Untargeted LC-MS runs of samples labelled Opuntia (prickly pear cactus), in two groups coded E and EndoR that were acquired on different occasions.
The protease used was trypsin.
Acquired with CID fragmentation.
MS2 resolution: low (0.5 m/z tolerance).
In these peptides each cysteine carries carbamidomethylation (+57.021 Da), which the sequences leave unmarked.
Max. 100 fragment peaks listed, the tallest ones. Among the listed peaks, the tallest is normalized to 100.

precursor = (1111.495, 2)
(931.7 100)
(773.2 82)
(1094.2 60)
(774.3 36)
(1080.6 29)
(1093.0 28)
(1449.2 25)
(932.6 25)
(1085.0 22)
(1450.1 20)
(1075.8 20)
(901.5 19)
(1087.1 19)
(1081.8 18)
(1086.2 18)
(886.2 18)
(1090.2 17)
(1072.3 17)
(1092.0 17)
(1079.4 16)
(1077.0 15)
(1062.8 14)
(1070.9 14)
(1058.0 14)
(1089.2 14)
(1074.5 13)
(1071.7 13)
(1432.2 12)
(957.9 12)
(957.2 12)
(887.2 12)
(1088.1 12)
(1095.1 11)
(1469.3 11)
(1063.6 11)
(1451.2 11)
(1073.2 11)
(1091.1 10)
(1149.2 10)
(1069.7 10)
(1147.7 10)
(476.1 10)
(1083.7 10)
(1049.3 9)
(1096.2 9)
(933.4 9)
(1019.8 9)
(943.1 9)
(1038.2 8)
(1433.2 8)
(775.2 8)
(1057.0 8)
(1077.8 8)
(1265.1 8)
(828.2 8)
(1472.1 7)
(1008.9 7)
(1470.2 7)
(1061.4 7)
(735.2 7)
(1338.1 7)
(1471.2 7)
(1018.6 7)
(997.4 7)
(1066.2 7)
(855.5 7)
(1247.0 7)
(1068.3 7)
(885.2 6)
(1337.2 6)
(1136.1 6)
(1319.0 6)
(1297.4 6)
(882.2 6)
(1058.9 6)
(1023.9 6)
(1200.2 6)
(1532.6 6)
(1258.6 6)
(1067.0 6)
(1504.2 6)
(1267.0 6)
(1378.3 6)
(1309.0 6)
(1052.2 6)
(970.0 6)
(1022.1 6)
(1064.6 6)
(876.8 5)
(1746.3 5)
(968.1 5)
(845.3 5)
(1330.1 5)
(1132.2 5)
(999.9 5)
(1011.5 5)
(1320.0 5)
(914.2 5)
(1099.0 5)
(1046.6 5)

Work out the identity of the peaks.
476.1 → y4
773.2 → y7
774.3 → y7 13C
886.2 → y8
887.2 → y8 13C
931.7 → y16++
957.2 → y9
997.4 → y17++
1022.1 → b8
1068.3 → y10-H2O
1136.1 → b9
1247.0 → b10-H2O
1265.1 → b10
1432.2 → b12-NH3
1433.2 → b12-NH3 13C
1449.2 → b12
1450.1 → b12 13C
1746.3 → b15

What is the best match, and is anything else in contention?
1. LDMCDEEENEALPTVSLEK, 0.99

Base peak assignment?
mz=931.7; ion=y16++; description=the last 16 residues (CDEEENEALPTVSLEK), charge 2+

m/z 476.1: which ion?
The peak at m/z 476.1 is the ion y4, which here means the last 4 residues (SLEK), charge 1+.

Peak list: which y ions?
y4, y7, y8, y9, y16 and y17.